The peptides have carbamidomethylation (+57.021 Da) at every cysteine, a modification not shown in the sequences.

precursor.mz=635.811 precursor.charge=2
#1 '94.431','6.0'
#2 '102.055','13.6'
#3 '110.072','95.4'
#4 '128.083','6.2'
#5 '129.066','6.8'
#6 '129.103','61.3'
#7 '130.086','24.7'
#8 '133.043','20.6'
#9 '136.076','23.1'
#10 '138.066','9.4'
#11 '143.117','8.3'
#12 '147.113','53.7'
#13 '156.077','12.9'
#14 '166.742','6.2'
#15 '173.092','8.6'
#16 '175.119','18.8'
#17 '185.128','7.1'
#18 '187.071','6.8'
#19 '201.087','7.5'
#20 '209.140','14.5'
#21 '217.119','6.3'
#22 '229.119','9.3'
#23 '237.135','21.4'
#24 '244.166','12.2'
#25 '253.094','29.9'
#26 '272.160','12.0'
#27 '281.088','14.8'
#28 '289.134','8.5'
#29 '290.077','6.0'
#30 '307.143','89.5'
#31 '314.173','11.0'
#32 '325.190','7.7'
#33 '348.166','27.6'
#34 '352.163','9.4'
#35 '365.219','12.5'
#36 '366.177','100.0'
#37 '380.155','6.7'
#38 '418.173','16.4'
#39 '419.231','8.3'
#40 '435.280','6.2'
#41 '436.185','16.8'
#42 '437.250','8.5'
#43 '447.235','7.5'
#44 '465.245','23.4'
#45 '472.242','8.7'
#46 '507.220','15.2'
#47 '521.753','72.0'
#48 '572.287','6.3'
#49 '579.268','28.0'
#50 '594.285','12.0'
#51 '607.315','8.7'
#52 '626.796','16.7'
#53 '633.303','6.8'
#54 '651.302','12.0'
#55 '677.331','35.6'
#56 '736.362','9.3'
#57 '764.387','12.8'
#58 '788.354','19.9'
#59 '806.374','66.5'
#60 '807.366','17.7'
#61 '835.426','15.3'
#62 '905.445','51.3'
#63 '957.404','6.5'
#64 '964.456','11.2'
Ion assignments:
y1: 147.113
y2: 307.143
y3: 436.185
y4: 507.220
y6: 677.331
y7: 806.374
y8: 905.445
y9^2: 521.753
y10^2: 579.268
b2: 229.119
b3: 366.177
b4: 465.245
b5: 594.285
b6: 651.302
b7: 764.387
b8: 835.426
b9: 964.456
y1-H2O: 129.103
y1-NH3: 130.086
y2-H2O: 289.134
y3-H2O: 418.173
y7-H2O: 788.354
b3-H2O: 348.166
b4-H2O: 447.235
b6-H2O: 633.303
a4: 437.250
p-H2O^2: 626.796
int AE-CO: 173.092
int LA: 185.128
int EG: 187.071
int AE: 201.087
int HV-CO: 209.140
int HV: 237.135
int DH: 253.094
int EC: 290.077
int LAE: 314.173
int DHV: 352.163
E immonium: 102.055
H immonium: 110.072
C(cam) immonium: 133.043
Peptide call: IDHVEGLAECK
Probability correct: 99%
Molecular formula: C53H87N15O19S | Monoisotopic mass: 1269.6023 Da | Cleavages seen: 10 of 10 | Source protein: 4Fe-4S binding domain protein (ANACAC_03651, B0MJ46) | Protein positions: 425-435 | Species: Anaerostipes caccae | Neutral mass: 1269.607 Da | Residues whose order the peaks leave open: none

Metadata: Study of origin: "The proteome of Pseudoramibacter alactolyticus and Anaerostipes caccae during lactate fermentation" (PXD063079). Organisms in this study: Anaerostipes caccae and Pseudoramibacter alactolyticus. Proteolytic enzyme: trypsin. Note that the data were acquired on Q Exactive with HCD fragmentation.